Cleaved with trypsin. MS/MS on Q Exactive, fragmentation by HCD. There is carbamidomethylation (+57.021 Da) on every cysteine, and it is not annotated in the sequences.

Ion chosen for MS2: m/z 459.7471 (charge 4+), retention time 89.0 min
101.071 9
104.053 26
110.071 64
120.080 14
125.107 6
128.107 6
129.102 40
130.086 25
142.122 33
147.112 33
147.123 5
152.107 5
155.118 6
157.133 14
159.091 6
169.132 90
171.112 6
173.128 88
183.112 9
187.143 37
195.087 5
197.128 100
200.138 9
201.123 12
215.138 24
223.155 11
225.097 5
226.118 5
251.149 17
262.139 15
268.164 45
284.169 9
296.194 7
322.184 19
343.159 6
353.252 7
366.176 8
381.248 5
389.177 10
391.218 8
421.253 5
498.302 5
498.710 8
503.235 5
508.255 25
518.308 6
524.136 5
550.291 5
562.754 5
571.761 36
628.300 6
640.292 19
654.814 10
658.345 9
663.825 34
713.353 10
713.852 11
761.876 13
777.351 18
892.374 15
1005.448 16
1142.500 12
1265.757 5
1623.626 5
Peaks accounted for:
ion	m/z
y1	147.112
y2	262.139
y6	640.292
y7	777.351
y7(2+)	389.177
y8	892.374
y9	1005.448
y9(2+)	503.235
y10	1142.500
y10(2+)	571.761
y11(2+)	628.300
y12(2+)	663.825
y13(2+)	713.353
y14(2+)	761.876
y14(3+)	508.255
b2	215.138
y1-18	129.102
y1-17	130.086
y10-18(2+)	562.754
y12-18(2+)	654.814
b2-18	197.128
b3-18	296.194
a2	187.143
int(VA)	171.112
int(TV-28)	173.128
int(TV-18)	183.112
int(HG)	195.087
int(TV)	201.123
int(IH-28)	223.155
int(IH)	251.149
int(PVA)	268.164
int(AIH)	322.184
int(HLD)	366.176
int(PVAI)	381.248
int(VAIH)	421.253
int(PVAIH)	518.308
H immonium	110.071
F immonium	120.080
y13(2+)+i	713.852
Interpretation: ITVPVAIHLDHGSSFDK (99%)
Mods: none
Elemental formula: C83H130N22O25
Calculated mass: 1834.9577 Da
Precursor mass error: +0.8 ppm
Backbone bonds with an ion: 12 of 16
Precursor neutral mass: 1834.959 Da
Order not fixed by the main ion series: I1-T2, G12-F15